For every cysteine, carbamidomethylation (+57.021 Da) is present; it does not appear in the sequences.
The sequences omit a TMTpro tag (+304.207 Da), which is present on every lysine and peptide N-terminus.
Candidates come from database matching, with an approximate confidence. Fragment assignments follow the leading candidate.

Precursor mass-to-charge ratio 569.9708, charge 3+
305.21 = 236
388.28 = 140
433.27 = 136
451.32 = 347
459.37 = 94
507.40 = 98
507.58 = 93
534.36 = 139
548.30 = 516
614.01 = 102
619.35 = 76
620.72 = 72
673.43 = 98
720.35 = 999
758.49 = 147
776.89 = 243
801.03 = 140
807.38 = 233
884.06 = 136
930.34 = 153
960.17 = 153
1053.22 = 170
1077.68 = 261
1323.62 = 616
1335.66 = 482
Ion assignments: y1 +K at 451.32 | b1 +Q at 433.27 | b2 +D at 548.30 | b4 +GD at 720.35 | b5 +S at 807.38 | y2-CH4SO at 534.36 | intact tag at 305.21
Rank 1: QDGDSFRM[Oxidation]K (very strong, 99%)
Modified residues: oxidation on M8 | Calculated mass: 1706.8907 Da | Intensity explained: 44% | Backbone bonds with an ion: 5 of 8 | Source protein: Cytoplasmic dynein 1 heavy chain 1 (DYNC1H1, Q14204) | Location: 684-692 | Measured neutral mass: 1706.891 Da | Order not shown by the fragments: G3-D4, F6-M8

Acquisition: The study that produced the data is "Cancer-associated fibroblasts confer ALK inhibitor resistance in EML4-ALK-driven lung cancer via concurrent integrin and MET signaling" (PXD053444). The sample under study is from Homo sapiens. The sample: run type: fraction series; extract: whole proteome (no phospho-enrichment); tmt channels: vehicle (DMSO) or ALK inhibitor (AL1), monoculture or coculture with fibroblasts, 4 replicates each; fraction: 12. The protein sample was treated with trypsin for digestion. The peptides were measured on Q Exactive.